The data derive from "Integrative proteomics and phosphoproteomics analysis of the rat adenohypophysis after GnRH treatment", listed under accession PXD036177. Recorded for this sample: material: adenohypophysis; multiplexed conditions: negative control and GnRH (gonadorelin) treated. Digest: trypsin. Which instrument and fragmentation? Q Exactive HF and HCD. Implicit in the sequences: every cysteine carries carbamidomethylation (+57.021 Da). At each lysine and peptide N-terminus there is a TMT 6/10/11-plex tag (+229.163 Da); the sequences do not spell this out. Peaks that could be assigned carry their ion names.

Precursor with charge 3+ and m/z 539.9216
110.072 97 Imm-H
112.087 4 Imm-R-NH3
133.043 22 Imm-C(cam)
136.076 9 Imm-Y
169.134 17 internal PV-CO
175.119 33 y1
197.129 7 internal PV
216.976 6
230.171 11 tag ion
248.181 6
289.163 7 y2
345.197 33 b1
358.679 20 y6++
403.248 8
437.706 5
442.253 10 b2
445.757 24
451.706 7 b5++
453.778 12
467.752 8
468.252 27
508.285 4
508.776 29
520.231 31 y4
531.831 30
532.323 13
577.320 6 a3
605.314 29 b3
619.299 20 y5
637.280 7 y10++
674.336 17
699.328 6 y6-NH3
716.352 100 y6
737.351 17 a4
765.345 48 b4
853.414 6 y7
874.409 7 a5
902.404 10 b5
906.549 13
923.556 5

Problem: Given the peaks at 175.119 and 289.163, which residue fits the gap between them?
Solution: Here the gap is 114.044, a match for asparagine (N) with its residue mass of 114.043.

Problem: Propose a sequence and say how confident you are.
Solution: DPYCHPVCANR
Probability: 0.99

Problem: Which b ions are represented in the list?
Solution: b1, b2, b3, b4 and b5.

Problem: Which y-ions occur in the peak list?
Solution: y1, y2, y4, y5, y6, y7 and y10.